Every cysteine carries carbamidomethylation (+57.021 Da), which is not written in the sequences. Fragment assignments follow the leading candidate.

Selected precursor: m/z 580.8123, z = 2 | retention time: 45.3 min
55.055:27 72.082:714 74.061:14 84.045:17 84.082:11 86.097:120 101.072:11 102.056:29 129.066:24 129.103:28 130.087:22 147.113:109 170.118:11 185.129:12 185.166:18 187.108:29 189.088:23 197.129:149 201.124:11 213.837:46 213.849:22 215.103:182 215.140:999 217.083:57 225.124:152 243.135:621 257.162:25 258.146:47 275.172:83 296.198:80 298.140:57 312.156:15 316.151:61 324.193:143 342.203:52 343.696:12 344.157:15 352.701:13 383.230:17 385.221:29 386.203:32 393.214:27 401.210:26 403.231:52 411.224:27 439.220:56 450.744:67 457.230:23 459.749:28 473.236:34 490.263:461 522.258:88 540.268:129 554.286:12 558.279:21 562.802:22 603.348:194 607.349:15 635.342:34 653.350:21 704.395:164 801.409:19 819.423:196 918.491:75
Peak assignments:
- 147.113: y(1)
- 275.172: y(2)
- 403.231: y(3)
- 490.263: y(4)
- 603.348: y(5)
- 704.395: y(6)
- 352.701: y(6)++
- 819.423: y(7)
- 918.491: y(8)
- 459.749: y(8)++
- 243.135: b(2)
- 342.203: b(3)
- 457.230: b(4)
- 558.279: b(5)
- 129.103: y(1)-H2O
- 130.087: y(1)-NH3
- 257.162: y(2)-H2O
- 258.146: y(2)-NH3
- 385.221: y(3)-H2O
- 386.203: y(3)-NH3
- 473.236: y(4)-NH3
- 343.696: y(6)-H2O++
- 801.409: y(7)-H2O
- 401.210: y(7)-H2O++
- 450.744: y(8)-H2O++
- 225.124: b(2)-H2O
- 324.193: b(3)-H2O
- 439.220: b(4)-H2O
- 540.268: b(5)-H2O
- 653.350: b(6)-H2O
- 102.056: a(1)
- 215.140: a(2)
- 187.108: VD-CO internal
- 189.088: DT-CO internal
- 201.124: IS internal
- 215.103: VD internal
- 217.083: DT internal
- 298.140: VDT-H2O internal
- 316.151: VDT internal
- 344.157: SQQ internal
- 72.082: Imm-V
- 74.061: Imm-T
- 84.045: Imm-E-H2O
- 84.082: Imm-K-NH3
- 86.097: Imm-L/I
- 101.072: Imm-Q
Best match: EIVDTISQQK
Probability correct: 0.99
Mods: none | Monoisotopic mass: 1159.6085 Da | Bond coverage: 8 of 9 | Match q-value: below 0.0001 | From protein: Fatty acid synthase subunit beta, fungi type (CNAG_02099, J9VVH4) | Taxon: Cryptococcus neoformans | Neutral mass: 1159.610 Da

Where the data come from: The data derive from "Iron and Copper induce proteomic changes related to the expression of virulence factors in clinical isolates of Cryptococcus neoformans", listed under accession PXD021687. Sample organism: Cryptococcus neoformans VNI. Recorded for this sample: strain: clinical isolate 2807 (VNI); material: cytoplasmic protein extract of yeast cells; medium: minimal medium. Enzyme: trypsin. The instrument in this experiment was Q Exactive HF.